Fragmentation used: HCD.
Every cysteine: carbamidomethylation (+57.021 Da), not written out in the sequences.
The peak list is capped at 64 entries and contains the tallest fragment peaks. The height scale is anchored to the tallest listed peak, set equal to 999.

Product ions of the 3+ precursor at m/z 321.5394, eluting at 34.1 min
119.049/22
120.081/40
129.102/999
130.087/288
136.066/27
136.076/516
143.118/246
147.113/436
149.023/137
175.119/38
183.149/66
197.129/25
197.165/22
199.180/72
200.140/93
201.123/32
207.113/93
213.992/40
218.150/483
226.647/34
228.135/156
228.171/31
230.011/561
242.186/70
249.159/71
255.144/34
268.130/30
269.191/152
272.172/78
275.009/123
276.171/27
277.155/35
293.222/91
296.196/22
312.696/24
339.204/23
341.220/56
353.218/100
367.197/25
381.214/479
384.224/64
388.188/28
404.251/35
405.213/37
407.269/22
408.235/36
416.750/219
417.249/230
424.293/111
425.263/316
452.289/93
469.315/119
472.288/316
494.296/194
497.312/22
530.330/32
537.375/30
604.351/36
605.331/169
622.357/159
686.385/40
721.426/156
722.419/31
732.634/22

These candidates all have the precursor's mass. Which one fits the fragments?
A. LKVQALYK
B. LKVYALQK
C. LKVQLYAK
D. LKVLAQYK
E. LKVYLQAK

C fits best. Ion types: b and y; matched: 7 for A, 5 for B, 9 for C, 6 for D and 6 for E.

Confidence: very strong, 99%
Fragment annotation:
147.113  y_1
218.150  y_2
381.214  y_3
494.296  y_4
622.357  y_5
721.426  y_6
425.263  y_7^2+
242.186  b_2
469.315  b_4
129.102  y_1-H2O
130.087  y_1-NH3
200.140  y_2-H2O
201.123  y_2-NH3
605.331  y_5-NH3
416.750  y_7-NH3^2+
452.289  b_4-NH3
226.647  b_4-NH3^2+
228.135  int. VQ
228.171  int. KV
249.159  int. LY-CO
277.155  int. LY
341.220  int. VQL
405.213  int. QLY
136.076  immonium Y
417.249  y_7-NH3^2+ iso1